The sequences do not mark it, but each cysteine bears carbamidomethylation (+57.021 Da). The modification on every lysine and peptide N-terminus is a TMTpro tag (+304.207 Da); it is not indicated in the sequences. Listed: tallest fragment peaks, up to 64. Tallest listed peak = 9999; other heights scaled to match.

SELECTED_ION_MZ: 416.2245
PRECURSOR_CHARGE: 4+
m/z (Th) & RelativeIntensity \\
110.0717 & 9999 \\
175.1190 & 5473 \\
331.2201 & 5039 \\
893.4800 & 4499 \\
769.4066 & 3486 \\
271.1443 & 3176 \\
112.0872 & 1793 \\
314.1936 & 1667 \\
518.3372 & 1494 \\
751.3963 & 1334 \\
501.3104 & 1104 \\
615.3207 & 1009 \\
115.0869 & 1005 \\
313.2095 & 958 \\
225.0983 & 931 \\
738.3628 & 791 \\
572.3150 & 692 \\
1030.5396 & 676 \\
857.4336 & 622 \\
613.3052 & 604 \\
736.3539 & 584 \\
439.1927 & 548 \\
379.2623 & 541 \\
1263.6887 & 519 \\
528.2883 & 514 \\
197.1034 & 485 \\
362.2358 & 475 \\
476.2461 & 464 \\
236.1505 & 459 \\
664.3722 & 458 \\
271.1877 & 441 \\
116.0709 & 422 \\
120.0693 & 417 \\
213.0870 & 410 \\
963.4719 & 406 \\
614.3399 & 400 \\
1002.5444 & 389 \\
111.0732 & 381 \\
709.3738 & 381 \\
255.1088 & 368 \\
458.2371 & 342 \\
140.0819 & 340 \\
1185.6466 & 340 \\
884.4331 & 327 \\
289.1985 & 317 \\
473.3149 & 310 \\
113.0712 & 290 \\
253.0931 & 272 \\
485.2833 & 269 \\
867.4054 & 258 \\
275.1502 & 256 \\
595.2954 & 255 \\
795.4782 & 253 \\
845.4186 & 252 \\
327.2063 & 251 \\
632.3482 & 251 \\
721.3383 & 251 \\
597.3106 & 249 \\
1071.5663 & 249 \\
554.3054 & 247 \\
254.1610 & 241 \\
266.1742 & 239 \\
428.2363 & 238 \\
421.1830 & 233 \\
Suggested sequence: GRYPDHSVDRR
Assignment confidence: 99%
Also possible: none
Elemental formula: C64[13C]7H113N23[15N]2O21; Mass error: -1.8 ppm; Intensity explained: 74%; Protein match: Scaffold attachment factor B1 (SAFB, Q15424); Residues: 755-765; Protein's organism: Homo sapiens; Stretches of unproven order: Y3-P4, S7-D9
Peak annotations: 110.0717 -> imm H, 111.0732 -> imm H iso1, 112.0872 -> imm R-NH3, 175.1190 -> y1, 197.1034 -> int. HS-CO, 213.0870 -> int. PD, 225.0983 -> int. HS, 253.0931 -> int. DH, 313.2095 -> y2-H2O, 314.1936 -> y2-NH3, 331.2201 -> y2, 362.2358 -> b1, 428.2363 -> y3-H2O, 439.1927 -> int. DHSV, 458.2371 -> int. SVDR, 501.3104 -> b2-NH3, 518.3372 -> b2, 528.2883 -> y4-NH3, 614.3399 -> y5-H2O, 615.3207 -> y5-NH3, 632.3482 -> y5, 664.3722 -> b3-NH3, 751.3963 -> y6-H2O, 769.4066 -> y6, 867.4054 -> y7-NH3, 884.4331 -> y7, 893.4800 -> b5, 963.4719 -> y8-H2O, 1002.5444 -> a6, 1030.5396 -> b6

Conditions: Sample species: Homo sapiens. Proteins were digested with trypsin.